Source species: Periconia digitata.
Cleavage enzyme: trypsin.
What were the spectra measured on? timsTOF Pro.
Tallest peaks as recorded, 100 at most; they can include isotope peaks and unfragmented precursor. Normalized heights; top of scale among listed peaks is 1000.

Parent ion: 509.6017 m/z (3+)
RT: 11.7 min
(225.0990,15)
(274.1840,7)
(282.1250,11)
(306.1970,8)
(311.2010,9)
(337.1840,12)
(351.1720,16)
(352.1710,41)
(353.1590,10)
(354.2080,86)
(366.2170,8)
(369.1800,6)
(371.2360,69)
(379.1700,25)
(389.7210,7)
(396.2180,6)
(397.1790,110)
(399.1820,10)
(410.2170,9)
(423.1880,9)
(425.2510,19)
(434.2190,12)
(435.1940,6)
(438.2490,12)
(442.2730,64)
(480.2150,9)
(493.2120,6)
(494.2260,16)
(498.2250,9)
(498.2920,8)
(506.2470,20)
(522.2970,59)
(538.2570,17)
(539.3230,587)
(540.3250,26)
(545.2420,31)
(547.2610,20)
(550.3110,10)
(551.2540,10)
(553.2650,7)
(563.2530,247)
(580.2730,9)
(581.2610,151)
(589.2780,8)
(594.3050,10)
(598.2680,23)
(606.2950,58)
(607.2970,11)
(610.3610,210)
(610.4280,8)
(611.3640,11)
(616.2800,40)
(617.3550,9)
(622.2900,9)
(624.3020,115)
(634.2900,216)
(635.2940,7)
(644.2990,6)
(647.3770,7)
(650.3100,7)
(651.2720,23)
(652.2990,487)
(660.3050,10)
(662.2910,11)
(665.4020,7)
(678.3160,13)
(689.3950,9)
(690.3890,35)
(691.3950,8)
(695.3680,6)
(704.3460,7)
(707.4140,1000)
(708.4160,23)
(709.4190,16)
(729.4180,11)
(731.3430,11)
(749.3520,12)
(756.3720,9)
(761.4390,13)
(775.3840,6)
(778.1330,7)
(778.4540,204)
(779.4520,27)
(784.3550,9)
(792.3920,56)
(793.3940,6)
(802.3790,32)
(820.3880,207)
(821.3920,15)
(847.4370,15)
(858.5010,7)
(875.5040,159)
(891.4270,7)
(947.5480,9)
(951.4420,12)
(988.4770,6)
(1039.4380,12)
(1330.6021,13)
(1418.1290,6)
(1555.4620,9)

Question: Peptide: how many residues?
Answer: Length: 16 residues.

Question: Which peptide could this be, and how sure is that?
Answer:
  HSTAPSAPAPAPAPVR - 0.99

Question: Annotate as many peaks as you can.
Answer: 225.0990 b2 | 274.1840 y2 | 282.1250 b6-H2O++ | 337.1840 internal-APAP | 354.2080 y7++ | 371.2360 y3 | 379.1700 b4-H2O | 397.1790 b4 | 425.2510 y4-NH3 | 438.2490 y9++ | 442.2730 y4 | 494.2260 b5 | 522.2970 y5-NH3 | 539.3230 y5 | 540.3250 y5 iso1 | 553.2650 a6 | 563.2530 b6-H2O | 581.2610 b6 | 610.3610 y6 | 611.3640 y6 iso1 | 624.3020 a7 | 634.2900 b7-H2O | 635.2940 b7-H2O iso1 | 652.2990 b7 | 690.3890 y7-NH3 | 691.3950 y7-NH3 iso1 | 695.3680 y15++ | 707.4140 y7 | 708.4160 y7 iso1 | 709.4190 y7 iso2 | 731.3430 b8-H2O | 749.3520 b8 | 778.4540 y8 | 779.4520 y8 iso1 | 792.3920 a9 | 793.3940 a9 iso1 | 802.3790 b9-H2O | 820.3880 b9 | 821.3920 b9 iso1 | 875.5040 y9 | 988.4770 b11